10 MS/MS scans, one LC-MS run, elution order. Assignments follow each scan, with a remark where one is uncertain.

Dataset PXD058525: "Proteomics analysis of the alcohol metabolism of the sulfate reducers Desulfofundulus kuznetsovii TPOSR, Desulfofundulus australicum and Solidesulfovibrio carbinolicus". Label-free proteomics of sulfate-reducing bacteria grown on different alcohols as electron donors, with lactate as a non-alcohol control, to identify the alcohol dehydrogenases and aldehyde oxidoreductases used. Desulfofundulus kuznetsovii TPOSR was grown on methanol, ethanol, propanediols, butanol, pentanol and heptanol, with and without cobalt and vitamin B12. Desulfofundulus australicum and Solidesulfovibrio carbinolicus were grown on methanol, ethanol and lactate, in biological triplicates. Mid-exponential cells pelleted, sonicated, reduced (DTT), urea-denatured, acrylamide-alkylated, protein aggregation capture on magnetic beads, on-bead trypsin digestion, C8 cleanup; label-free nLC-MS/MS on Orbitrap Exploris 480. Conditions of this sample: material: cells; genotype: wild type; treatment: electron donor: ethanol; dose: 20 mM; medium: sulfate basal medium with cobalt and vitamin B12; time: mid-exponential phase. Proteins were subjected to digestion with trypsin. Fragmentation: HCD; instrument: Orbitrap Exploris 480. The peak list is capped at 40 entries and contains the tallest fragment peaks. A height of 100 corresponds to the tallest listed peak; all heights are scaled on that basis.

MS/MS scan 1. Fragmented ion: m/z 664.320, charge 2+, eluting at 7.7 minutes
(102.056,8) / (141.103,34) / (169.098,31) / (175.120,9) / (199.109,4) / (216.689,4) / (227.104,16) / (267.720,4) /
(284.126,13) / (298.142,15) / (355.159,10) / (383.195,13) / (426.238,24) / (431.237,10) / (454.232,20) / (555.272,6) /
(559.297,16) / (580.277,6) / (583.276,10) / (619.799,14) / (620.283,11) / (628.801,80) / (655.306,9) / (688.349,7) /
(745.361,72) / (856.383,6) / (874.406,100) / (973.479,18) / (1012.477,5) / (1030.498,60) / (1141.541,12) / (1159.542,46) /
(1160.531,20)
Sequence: APEGVEGEQGQAR
How sure: 99%
Theoretical neutral mass: 1326.6164 Da
Cleavages seen: 9 of 12
Protein: tRNA nucleotidyltransferase (C3Y92_12900, A0A4P6HM30)
Ion assignments:
imm. E: 102.056
a2: 141.103
b2: 169.098
y1: 175.120
PE-CO internal: 199.109
PE internal: 227.104
PEG internal: 284.126
b3: 298.142
b4: 355.159
PEGV internal: 383.195
a5: 426.238
y4: 431.237
b5: 454.232
y5: 559.297
y11++: 580.277
b6: 583.276
y12-H2O++: 619.799
y12-NH3++: 620.283
y12++: 628.801
y7: 745.361
y8: 874.406
y9: 973.479
y10-H2O: 1012.477
y10: 1030.498
y11-H2O: 1141.541
y11: 1159.542

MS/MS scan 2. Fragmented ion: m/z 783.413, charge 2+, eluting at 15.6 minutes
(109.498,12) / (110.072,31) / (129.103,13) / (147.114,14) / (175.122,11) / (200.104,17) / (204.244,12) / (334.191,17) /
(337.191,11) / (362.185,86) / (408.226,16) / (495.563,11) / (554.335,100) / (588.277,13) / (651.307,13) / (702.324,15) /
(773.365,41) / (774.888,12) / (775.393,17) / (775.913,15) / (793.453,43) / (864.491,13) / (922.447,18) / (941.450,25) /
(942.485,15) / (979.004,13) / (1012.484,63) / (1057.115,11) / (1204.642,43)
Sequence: [Gln->pyro-Glu]-QLHPENAPAAPPAAAK
How sure: 90%
Theoretical neutral mass: 1564.7998 Da
Cleavages seen: 7 of 15
Protein: Sec-independent protein translocase protein TatA (tatB, A0A4P6HLU2)
Ion assignments:
imm. H: 110.072
y1-H2O: 129.103
y1: 147.114
a3: 334.191
PAAP internal: 337.191
b3: 362.185
PPAAA internal: 408.226
y6: 554.335
b5: 588.277
b6: 702.324
b7: 773.365
precursor-NH3++: 774.888
precursor-NH3++ isotope: 775.393
y9: 793.453
y10: 864.491
b9: 941.450
b10: 1012.484
y13: 1204.642

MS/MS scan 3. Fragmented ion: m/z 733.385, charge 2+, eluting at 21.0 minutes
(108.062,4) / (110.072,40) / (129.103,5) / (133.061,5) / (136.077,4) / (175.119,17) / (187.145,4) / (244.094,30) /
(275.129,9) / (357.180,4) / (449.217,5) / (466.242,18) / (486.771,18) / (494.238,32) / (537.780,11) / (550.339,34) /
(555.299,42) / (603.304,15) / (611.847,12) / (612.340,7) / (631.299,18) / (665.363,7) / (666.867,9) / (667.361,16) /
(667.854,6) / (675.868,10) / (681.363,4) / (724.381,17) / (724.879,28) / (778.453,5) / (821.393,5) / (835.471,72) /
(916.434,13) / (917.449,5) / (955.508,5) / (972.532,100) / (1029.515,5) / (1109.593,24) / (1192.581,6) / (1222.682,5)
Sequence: DQLHHGLDLYVR
How sure: 99%
Theoretical neutral mass: 1464.7474 Da
Cleavages seen: 11 of 11
Protein: Chaperone protein HtpG (htpG, A0A4P6HHB8)
Ion assignments:
imm. H: 110.072
imm. Y: 136.077
y1: 175.119
b2: 244.094
HH internal: 275.129
b3: 357.180
a4: 466.242
y8++: 486.771
b4: 494.238
y4: 550.339
y9++: 555.299
a5: 603.304
y10++: 611.847
b5: 631.299
y5: 665.363
y11-H2O++: 666.867
y11-NH3++: 667.361
y11++: 675.868
precursor-H2O++: 724.381
precursor-NH3++: 724.879
y6: 778.453
y7: 835.471
b8: 916.434
y8-NH3: 955.508
y8: 972.532
b9: 1029.515
y9: 1109.593
b10: 1192.581
y10: 1222.682

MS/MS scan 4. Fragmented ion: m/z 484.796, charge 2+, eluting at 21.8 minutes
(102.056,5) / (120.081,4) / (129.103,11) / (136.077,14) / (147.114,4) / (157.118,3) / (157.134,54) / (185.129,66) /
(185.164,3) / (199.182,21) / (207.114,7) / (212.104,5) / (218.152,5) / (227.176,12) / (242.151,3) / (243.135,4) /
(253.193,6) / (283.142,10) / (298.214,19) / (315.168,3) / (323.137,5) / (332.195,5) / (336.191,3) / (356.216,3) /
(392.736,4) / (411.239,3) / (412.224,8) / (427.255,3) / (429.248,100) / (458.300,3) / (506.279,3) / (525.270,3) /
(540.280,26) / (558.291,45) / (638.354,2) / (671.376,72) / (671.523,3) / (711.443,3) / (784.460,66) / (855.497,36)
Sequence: LALLEPNAK
How sure: 99%
Theoretical neutral mass: 967.5702 Da
Cleavages seen: 8 of 8
Protein: Capsular biosynthesis protein CpsI (C3Y92_20000, A0A4V0YRF9)
Ion assignments:
imm. E: 102.056
y1-H2O: 129.103
y1: 147.114
a2: 157.134
b2: 185.129
LL-CO internal: 199.182
PN internal: 212.104
y2: 218.152
LL internal: 227.176
LE internal: 243.135
PNA internal: 283.142
b3: 298.214
y3-NH3: 315.168
y3: 332.195
y6++: 336.191
y7++: 392.736
y4-H2O: 411.239
y4-NH3: 412.224
ALLE internal: 427.255
y4: 429.248
y5-H2O: 540.280
y5: 558.291
y6: 671.376
y7: 784.460
y8: 855.497

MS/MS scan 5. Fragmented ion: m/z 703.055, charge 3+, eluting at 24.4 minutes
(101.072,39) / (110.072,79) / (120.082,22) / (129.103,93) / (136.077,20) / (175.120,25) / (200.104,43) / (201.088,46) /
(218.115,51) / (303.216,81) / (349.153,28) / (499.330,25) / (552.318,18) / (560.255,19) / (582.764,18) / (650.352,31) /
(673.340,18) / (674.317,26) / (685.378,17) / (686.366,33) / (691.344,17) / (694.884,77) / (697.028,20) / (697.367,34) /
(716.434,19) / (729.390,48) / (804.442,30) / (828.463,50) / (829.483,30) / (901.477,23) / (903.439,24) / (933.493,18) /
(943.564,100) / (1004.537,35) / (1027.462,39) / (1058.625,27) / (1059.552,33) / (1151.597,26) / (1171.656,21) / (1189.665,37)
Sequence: LRAATSEVKFAESSLELQK
How sure: 90%
Theoretical neutral mass: 2106.1321 Da
Cleavages seen: 6 of 18
Protein: TolC family protein (C3Y92_01715, A0A4P6HH02)
Ion assignments:
imm. Q: 101.072
imm. F: 120.082
y1-H2O: 129.103
b10++: 552.318
precursor-NH3+++: 697.367
b7: 729.390
y7: 804.442
b8: 828.463
y8: 933.493
y9: 1004.537
y10: 1151.597
Probably co-isolated: QGYTQLKVTGIQA (2+), giving y2 218.115, b3 349.153, b6 691.344, y7 716.434, y10 1058.625, b11 1189.665

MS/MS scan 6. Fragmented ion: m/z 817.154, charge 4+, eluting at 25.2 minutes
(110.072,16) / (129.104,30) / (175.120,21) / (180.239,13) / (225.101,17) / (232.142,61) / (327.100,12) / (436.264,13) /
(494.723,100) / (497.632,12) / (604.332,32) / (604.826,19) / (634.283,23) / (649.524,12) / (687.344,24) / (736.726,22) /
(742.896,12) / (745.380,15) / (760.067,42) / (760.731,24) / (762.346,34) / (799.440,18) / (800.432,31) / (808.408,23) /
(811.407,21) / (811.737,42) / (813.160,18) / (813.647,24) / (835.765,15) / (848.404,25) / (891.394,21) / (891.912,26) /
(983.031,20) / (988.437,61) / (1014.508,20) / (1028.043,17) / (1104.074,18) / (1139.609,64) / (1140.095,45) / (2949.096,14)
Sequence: SHGISRLDVLEYISHGGGKEAAPEGAGSGEER
How sure: 90%
Theoretical neutral mass: 3264.5759 Da
Cleavages seen: 10 of 31
Protein: ATP-dependent Clp protease ATP-binding subunit ClpA (clpA, A0A4P6HKV8)
Ion assignments:
imm. H: 110.072
y1: 175.120
b2: 225.101
y10++: 494.723
b11++: 604.332
y6: 634.283
b22+++: 760.067
y8: 762.346
y18++: 848.404
y9: 891.394
y19++: 891.912
y10: 988.437
y30+++: 1014.508
b21++: 1104.074
b22++: 1139.609

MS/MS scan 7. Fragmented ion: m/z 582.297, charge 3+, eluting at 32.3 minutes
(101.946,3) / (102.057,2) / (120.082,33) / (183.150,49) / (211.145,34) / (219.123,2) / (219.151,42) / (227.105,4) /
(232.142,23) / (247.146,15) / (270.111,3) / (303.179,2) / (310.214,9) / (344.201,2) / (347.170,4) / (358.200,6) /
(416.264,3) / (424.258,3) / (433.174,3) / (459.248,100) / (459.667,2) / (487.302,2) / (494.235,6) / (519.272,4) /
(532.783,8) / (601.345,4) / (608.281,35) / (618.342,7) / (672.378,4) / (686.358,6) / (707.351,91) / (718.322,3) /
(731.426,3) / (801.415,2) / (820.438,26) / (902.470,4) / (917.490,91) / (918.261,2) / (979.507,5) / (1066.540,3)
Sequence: GMDQAVAAVTEANALAGR
How sure: 90%
Theoretical neutral mass: 1743.8574 Da
Cleavages seen: 8 of 17
Protein: Methyl-accepting chemotaxis protein (C3Y92_13485, A0A4P6HPY8)
Ion assignments:
imm. E: 102.057
y2: 232.142
y3: 303.179
y4: 416.264
y5: 487.302
y6: 601.345
y7: 672.378
y8: 801.415
y9: 902.470
Probably co-isolated: VFPIVNFDGR (2+), giving b2 247.146, b3 344.201, y3 347.170, y4 494.235, y5 608.281, y6 707.351, y7 820.438, y8 917.490

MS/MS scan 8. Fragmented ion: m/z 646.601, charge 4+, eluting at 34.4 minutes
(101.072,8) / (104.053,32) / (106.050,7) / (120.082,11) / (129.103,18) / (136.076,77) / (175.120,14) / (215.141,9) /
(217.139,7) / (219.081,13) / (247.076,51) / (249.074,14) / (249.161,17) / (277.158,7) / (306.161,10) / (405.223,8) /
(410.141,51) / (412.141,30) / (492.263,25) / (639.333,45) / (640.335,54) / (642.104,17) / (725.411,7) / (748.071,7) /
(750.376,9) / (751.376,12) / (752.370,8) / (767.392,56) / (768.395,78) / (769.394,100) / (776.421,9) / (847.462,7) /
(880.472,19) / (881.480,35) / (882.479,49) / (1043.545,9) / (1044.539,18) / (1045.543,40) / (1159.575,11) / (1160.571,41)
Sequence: ELVHLGDELELKVLSFDQDKQK
How sure: 60%
Ion assignments:
imm. Q: 101.072
imm. F: 120.082
y1-H2O: 129.103
a2: 215.141
precursor-H2O++++: 642.104
y19+++: 748.071
y18-NH3++: 1044.539
Probably co-isolated: MDYLQFSVMR (2+), giving y1 175.120, b2 247.076, y2 306.161, b3 410.141, y4 492.263, y5 639.333, y6 767.392, y7 880.472

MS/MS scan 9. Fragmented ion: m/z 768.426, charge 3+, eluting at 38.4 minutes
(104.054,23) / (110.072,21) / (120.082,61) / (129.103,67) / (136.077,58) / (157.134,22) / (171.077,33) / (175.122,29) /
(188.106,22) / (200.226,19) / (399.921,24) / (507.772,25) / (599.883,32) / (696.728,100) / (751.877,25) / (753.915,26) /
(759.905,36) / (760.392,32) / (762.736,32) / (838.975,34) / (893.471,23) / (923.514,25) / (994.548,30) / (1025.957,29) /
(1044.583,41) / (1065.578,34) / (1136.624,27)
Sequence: NTPGSGLGLSLVAAAAGLHQAELR
How sure: 90%
Theoretical neutral mass: 2302.2393 Da
Cleavages seen: 8 of 23
Protein: histidine kinase (C3Y92_03710, A0A4P6HHC9)
Ion assignments:
imm. H: 110.072
y1: 175.122
a2: 188.106
y22+++: 696.728
y15++: 753.915
precursor-NH3+++: 762.736
y17++: 838.975
y8: 923.514
y9: 994.548
y22++: 1044.583
y10: 1065.578
y11: 1136.624

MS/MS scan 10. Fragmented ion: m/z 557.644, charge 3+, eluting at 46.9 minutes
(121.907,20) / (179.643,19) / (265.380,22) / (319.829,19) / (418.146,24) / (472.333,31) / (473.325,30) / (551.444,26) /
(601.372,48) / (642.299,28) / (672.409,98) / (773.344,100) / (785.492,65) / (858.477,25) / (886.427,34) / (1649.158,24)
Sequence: SRPDWMILAELLAR
How sure: 90%
Theoretical neutral mass: 1669.8974 Da
Cleavages seen: 5 of 13
Protein: Formate dehydrogenase subunit alpha (C3Y92_01365, A0A4P6HLK1)
Ion assignments:
y5: 601.372
b5: 642.299
y6: 672.409
b6: 773.344
y7: 785.492
b7: 886.427